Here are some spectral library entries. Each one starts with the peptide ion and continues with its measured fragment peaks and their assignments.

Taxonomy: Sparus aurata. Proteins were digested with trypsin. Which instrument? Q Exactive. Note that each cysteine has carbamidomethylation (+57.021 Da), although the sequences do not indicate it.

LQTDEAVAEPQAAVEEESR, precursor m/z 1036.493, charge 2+
	m=144.06;h=6
	m=144.20;h=7
	m=144.33;h=10
	m=144.47;h=5
	m=168.06;h=8
	m=175.12;h=13 [y1]
	m=196.45;h=7
	m=196.46;h=8
	m=204.09;h=16
	m=212.19;h=5
	m=217.08;h=8 [int TD]
	m=222.59;h=5
	m=222.95;h=5
	m=223.62;h=5
	m=230.17;h=5
	m=242.15;h=18 [b2]
	m=282.89;h=10
	m=282.90;h=8
	m=306.16;h=32
	m=329.19;h=7
	m=335.13;h=9
	m=343.19;h=7 [b3]
	m=345.14;h=9 [int QTD]
	m=350.13;h=5
	m=361.35;h=5
	m=376.95;h=6
	m=410.24;h=5
	m=417.16;h=10 [int TDEA]
	m=442.01;h=13
	m=445.14;h=6
	m=516.22;h=6
	m=593.28;h=5
	m=631.39;h=6
	m=649.27;h=7 [y5]
	m=748.66;h=5
	m=785.81;h=14
	m=819.37;h=8
	m=846.40;h=9
	m=863.41;h=7
	m=874.39;h=7
	m=889.39;h=8
	m=890.42;h=8 [y8]
	m=964.46;h=7
	m=965.46;h=8
	m=971.91;h=6
	m=975.94;h=7
	m=983.94;h=20
	m=1018.47;h=8 [y9]
	m=1093.50;h=36
	m=1101.57;h=14
	m=1115.53;h=100 [y10]
	m=1199.56;h=11
	m=1244.57;h=32 [y11]
	m=1315.61;h=57 [y12]
	m=1329.61;h=9
	m=1414.67;h=23 [y13]
	m=1485.71;h=11 [y14]
	m=1768.08;h=13
	m=1830.82;h=9 [y17]
	m=1849.92;h=6
Est. probability: 99%